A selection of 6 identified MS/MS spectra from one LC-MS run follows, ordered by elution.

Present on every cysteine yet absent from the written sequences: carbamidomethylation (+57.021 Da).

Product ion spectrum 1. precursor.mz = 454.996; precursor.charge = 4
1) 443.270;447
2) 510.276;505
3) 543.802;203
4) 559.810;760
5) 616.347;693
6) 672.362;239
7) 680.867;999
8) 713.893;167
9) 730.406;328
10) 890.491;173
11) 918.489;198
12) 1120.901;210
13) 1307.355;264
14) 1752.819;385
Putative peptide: IDEVELVEGRPHPAQK (very likely, 90%)
Modified residues: none
Formula: C79H129N23O26
Neutral mass: 1815.955 Da
What each peak is:
1) 443.270;447 y4
2) 510.276;505 y9 2+
3) 543.802;203 none
4) 559.810;760 y10 2+
5) 616.347;693 y11 2+
6) 672.362;239 y12-NH3 2+
7) 680.867;999 y12 2+
8) 713.893;167 none
9) 730.406;328 y13 2+
10) 890.491;173 y8
11) 918.489;198 none
12) 1120.901;210 none
13) 1307.355;264 none
14) 1752.819;385 none

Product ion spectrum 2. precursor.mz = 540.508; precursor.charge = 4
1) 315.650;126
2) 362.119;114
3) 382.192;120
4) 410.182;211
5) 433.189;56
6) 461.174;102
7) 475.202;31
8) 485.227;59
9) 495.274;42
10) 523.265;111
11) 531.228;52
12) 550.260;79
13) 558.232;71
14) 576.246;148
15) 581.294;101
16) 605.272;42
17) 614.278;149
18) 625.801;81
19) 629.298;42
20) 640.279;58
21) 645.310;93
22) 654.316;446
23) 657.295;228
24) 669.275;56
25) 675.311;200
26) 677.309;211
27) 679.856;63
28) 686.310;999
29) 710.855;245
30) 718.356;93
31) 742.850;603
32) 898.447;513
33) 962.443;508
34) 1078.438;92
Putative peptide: TLSCNVLGSAGHPM(ox)HGTEFK (very likely, 90%)
Modified residues: oxidation on M14
Formula: C91H143N27O30S2
Neutral mass: 2158.003 Da
What each peak is:
1) 315.650;126 none
2) 362.119;114 none
3) 382.192;120 none
4) 410.182;211 none
5) 433.189;56 y7 2+
6) 461.174;102 none
7) 475.202;31 none
8) 485.227;59 none
9) 495.274;42 none
10) 523.265;111 none
11) 531.228;52 none
12) 550.260;79 y9 2+
13) 558.232;71 b5-H2O
14) 576.246;148 b5
15) 581.294;101 y5
16) 605.272;42 y11-H2O 2+
17) 614.278;149 y11 2+
18) 625.801;81 none
19) 629.298;42 none
20) 640.279;58 none
21) 645.310;93 none
22) 654.316;446 none
23) 657.295;228 b6-H2O
24) 669.275;56 none
25) 675.311;200 b6
26) 677.309;211 y13-H2O 2+
27) 679.856;63 none
28) 686.310;999 y13 2+
29) 710.855;245 y14-CH4SO 2+
30) 718.356;93 y6
31) 742.850;603 y14 2+
32) 898.447;513 y8-CH4SO
33) 962.443;508 y8
34) 1078.438;92 none

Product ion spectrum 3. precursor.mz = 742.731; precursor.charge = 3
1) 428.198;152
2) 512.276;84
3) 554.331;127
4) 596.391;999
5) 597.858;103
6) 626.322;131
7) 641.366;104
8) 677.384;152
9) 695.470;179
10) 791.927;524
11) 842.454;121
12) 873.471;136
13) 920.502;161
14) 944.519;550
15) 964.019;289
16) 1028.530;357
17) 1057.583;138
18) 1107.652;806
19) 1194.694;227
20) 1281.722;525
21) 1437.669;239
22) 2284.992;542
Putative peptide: AVESGTVTEASSPSEVVPPVKR (very likely, 90%)
Modified residues: none
Formula: C95H160N26O35
Neutral mass: 2225.171 Da
What each peak is:
1) 428.198;152 none
2) 512.276;84 PSEVV internal
3) 554.331;127 y10 2+
4) 596.391;999 y5
5) 597.858;103 y11 2+
6) 626.322;131 b7-H2O
7) 641.366;104 y12 2+
8) 677.384;152 none
9) 695.470;179 y6
10) 791.927;524 y15 2+
11) 842.454;121 none
12) 873.471;136 none
13) 920.502;161 y18 2+
14) 944.519;550 none
15) 964.019;289 y19 2+
16) 1028.530;357 y20 2+
17) 1057.583;138 none
18) 1107.652;806 y10
19) 1194.694;227 y11
20) 1281.722;525 y12
21) 1437.669;239 none
22) 2284.992;542 none

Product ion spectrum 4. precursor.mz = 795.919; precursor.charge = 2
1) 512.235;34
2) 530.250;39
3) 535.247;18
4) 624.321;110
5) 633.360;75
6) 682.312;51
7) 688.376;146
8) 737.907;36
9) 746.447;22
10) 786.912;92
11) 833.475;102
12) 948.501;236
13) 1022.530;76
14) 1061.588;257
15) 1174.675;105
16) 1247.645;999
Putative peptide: EASELIDSIGSDVKK (very likely, 90%)
Modified residues: none
Formula: C67H115N17O27
Neutral mass: 1589.823 Da
What each peak is:
1) 512.235;34 b5-H2O
2) 530.250;39 b5
3) 535.247;18 none
4) 624.321;110 none
5) 633.360;75 y6
6) 682.312;51 none
7) 688.376;146 none
8) 737.907;36 none
9) 746.447;22 y7
10) 786.912;92 prec-H2O 2+
11) 833.475;102 y8
12) 948.501;236 y9
13) 1022.530;76 none
14) 1061.588;257 y10
15) 1174.675;105 y11
16) 1247.645;999 none

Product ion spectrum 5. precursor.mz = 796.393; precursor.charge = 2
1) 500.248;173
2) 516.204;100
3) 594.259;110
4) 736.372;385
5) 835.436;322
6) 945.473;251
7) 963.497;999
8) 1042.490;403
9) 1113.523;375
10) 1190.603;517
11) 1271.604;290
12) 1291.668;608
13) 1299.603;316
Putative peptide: NGETNIQVTTDLMR (very likely, 90%)
Modified residues: none
Formula: C64H110N20O25S
Neutral mass: 1590.771 Da
What each peak is:
1) 500.248;173 none
2) 516.204;100 b5
3) 594.259;110 none
4) 736.372;385 y6
5) 835.436;322 y7
6) 945.473;251 y8-H2O
7) 963.497;999 y8
8) 1042.490;403 none
9) 1113.523;375 none
10) 1190.603;517 y10
11) 1271.604;290 none
12) 1291.668;608 y11
13) 1299.603;316 none

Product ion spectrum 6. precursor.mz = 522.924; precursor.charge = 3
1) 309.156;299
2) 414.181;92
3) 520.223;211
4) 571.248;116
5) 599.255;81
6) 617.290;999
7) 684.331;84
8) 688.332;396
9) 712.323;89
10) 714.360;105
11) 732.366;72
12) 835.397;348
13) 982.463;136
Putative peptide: GQAGGLTFFAPSEER (very likely, 90%)
Modified residues: none
Formula: C69H103N19O23
Neutral mass: 1565.750 Da
What each peak is:
1) 309.156;299 none
2) 414.181;92 none
3) 520.223;211 none
4) 571.248;116 none
5) 599.255;81 none
6) 617.290;999 y5
7) 684.331;84 none
8) 688.332;396 y6
9) 712.323;89 none
10) 714.360;105 b8-H2O
11) 732.366;72 b8
12) 835.397;348 y7
13) 982.463;136 y8

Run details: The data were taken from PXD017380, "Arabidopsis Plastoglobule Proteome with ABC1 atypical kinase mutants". Source species: Arabidopsis thaliana. The study asks how loss of ABC1 atypical kinases changes the protein composition of chloroplast plastoglobules and thylakoids in Arabidopsis. Wild type and null mutants abc1k1, abc1k3 and abc1k6 were grown on soil, and plastoglobule and thylakoid proteins were separated on two gels (biological replicates). Each lane was cut into gel slices and analysed by label-free LC-MS/MS. Proteolysis: trypsin. Instrument: Q Exactive.